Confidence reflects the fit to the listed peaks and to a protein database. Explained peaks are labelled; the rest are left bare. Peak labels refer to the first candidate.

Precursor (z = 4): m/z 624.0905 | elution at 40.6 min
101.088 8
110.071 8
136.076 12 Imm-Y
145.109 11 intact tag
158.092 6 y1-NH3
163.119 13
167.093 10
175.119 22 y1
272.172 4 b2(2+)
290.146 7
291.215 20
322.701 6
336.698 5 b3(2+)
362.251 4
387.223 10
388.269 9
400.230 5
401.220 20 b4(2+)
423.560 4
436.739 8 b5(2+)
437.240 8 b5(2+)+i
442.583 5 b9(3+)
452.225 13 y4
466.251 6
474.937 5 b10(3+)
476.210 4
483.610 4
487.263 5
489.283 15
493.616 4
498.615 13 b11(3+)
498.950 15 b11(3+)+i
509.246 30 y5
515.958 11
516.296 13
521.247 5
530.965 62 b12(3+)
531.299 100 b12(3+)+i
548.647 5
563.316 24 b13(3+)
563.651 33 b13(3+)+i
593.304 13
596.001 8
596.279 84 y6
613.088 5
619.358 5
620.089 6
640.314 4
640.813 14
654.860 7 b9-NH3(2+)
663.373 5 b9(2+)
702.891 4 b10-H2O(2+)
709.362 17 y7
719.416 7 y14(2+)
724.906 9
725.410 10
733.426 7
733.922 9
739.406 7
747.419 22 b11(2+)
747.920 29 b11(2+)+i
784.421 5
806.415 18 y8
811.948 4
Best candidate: (+144.10)-K(+114.03)REEAPSLRPAPPPISGGGYR
Match probability: 0.80
Precursor neutral mass: 2492.333 Da

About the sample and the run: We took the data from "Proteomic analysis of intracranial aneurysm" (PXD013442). The sample derives from Homo sapiens. Conditions of this sample: material: brain vessel tissue; groups in itraq mix: control and three intracranial aneurysm subgroups (pooled). Proteins were cut into peptides with trypsin. The peptide ions were fragmented by HCD; the mass spectrometer was LTQ Orbitrap.